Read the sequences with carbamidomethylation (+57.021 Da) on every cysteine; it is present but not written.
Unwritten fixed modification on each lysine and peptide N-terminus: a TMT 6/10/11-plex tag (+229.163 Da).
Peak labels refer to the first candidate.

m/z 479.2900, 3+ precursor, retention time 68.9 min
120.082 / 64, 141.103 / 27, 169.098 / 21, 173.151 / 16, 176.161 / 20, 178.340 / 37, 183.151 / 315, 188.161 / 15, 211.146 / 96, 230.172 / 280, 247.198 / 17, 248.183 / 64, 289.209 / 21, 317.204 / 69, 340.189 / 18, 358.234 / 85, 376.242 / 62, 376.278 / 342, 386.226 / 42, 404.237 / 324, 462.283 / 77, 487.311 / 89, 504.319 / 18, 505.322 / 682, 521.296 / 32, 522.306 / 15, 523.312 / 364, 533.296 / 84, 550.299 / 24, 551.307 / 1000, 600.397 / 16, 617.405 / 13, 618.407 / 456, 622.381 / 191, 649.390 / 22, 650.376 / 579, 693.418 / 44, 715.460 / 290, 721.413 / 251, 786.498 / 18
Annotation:
120.082 → F immonium
141.103 → int(AP-CO)
169.098 → int(AP)
183.151 → int(PL-CO)
211.146 → int(PL)
230.172 → tag ion
289.209 → a1
317.204 → b1
340.189 → int(PLE)
358.234 → y4++
376.242 → a2
376.278 → y1
386.226 → b2-H2O
404.237 → b2
487.311 → y2-H2O
505.322 → y2
523.312 → a3
533.296 → b3-H2O
551.307 → b3
600.397 → y3-H2O
618.407 → y3
622.381 → a4
650.376 → b4
693.418 → a5
715.460 → y4
721.413 → b5
786.498 → y5
Top hit: SSFVAPLEK, very high
Modifications: only the fixed ones
Calculated monoisotopic mass: 1434.8488 Da
Error: -0.4 ppm
Matched intensity: 94%
Bonds covered: 8 of 8
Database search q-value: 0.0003
Neutral mass: 1434.848 Da
Order taken from the database: none

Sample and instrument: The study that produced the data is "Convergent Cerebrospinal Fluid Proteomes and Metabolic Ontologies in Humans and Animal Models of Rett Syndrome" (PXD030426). Species in the dataset: Homo sapiens and Rattus norvegicus. Digestion protease: trypsin. Run on Orbitrap Fusion Lumos, fragmented with HCD.